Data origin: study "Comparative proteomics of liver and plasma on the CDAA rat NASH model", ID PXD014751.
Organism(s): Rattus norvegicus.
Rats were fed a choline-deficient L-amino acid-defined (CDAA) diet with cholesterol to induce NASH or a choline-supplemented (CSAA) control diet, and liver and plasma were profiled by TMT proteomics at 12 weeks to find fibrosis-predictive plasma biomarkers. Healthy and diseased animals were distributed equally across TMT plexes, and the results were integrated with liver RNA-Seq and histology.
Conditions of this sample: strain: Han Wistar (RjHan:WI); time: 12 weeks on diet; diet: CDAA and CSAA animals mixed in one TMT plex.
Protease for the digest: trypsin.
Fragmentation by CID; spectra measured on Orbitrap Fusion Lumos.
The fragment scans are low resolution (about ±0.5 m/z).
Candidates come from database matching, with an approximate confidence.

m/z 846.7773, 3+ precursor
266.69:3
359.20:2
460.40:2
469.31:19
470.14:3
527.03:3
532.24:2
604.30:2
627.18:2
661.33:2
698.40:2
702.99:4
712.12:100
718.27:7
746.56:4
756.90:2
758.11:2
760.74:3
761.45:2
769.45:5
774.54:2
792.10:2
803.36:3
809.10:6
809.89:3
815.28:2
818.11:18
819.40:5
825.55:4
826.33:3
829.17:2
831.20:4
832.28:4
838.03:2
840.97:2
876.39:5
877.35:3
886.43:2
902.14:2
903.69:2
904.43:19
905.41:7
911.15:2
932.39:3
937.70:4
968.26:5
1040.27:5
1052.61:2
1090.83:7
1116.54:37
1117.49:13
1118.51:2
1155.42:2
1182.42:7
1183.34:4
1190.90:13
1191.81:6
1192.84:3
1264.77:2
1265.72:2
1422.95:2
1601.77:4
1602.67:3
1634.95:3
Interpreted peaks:
266.69 y2 2+
774.54 y4
937.70 y5
1052.61 y6
527.03 y6 2+
1422.95 y10
712.12 y10 2+
769.45 y11 2+
1634.95 y12
818.11 y12 2+
968.26 y15 2+
1040.27 y17 2+
1090.83 y18 2+
359.20 b1
604.30 b4
718.27 b6
904.43 b7
1116.54 b9
1601.77 b14
886.43 b7-H2O
469.31 y5 2+ or y10-H2O 3+
840.97 prec-H2O 3+
905.41 b7 M+1
1117.49 b9 M+1
1602.67 b14 M+1
Candidate sequences: {"(+229.16)-ETGSGGWPN(+0.98)GLTVDYLEK(+229.16)R": "98%"}
Elemental formula: C107[13C]8H178N26[15N]2O36
Intensity explained: 68%
Bonds covered: 11 of 18
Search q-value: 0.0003
Source protein: Prolow-density lipoprotein receptor-related protein 1 (Lrp1, G3V928)
Order not fixed by the main ion series: G3-S4, G10-V13, L16-E17, K18-R19